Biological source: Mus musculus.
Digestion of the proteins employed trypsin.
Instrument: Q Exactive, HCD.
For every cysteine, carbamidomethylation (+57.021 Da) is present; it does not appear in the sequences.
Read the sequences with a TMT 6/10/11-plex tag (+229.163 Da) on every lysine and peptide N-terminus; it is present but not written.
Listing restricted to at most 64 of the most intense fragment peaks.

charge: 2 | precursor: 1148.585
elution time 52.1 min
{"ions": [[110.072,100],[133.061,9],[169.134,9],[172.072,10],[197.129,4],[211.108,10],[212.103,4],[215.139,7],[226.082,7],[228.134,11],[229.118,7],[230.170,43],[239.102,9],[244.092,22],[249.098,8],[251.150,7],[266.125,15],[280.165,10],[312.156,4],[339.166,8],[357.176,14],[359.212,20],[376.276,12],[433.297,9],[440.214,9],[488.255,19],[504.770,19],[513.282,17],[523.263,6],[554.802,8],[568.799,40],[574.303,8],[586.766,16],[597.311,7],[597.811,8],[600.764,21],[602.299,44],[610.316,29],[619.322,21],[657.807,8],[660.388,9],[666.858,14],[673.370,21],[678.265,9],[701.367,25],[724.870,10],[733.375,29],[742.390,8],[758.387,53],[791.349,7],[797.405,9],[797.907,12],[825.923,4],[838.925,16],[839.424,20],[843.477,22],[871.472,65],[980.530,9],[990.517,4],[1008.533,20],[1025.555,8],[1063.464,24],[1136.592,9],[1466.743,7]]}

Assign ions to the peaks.
133.061 -> y1 +N, 359.212 -> b1 +E, 488.255 -> b2 +E, 602.299 -> b3 +N, 701.367 -> b4 +V, 758.387 -> b5 +G, 871.472 -> b6 +L, 1008.533 -> b7 +H, 1136.592 -> b8 +Q, 619.322 -> b9++ +T, 733.375 -> b11++ +LD, 797.405 -> b12++ +Q, 228.134 -> y2-H2O, 229.118 -> y2-NH3, 357.176 -> y3-H2O, 990.517 -> b7-H2O, 610.316 -> b9-H2O++, 666.858 -> b10-H2O++, 724.870 -> b11-NH3++, 838.925 -> b13-H2O++, 839.424 -> b13-NH3++, 574.303 -> a3, 673.370 -> a4, 843.477 -> a6, 980.530 -> a7, 197.129 -> int(TL-H2O), 215.139 -> int(TL), 226.082 -> int(EN-H2O), 244.092 -> int(EN), 251.150 -> int(LH), 266.125 -> int(HQ), 110.072 -> immonium H, 230.170 -> intact tag, 797.907 -> b12++ 13C

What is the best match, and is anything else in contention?
EENVGLHQTLDQTLNELN
Probability correct: 99%
Lower-ranked matches: -

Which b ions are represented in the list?
b1, b2, b3, b4, b5, b6, b7, b8, b9, b11 and b12.

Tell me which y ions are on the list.
y1.

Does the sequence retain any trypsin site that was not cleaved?
There are none.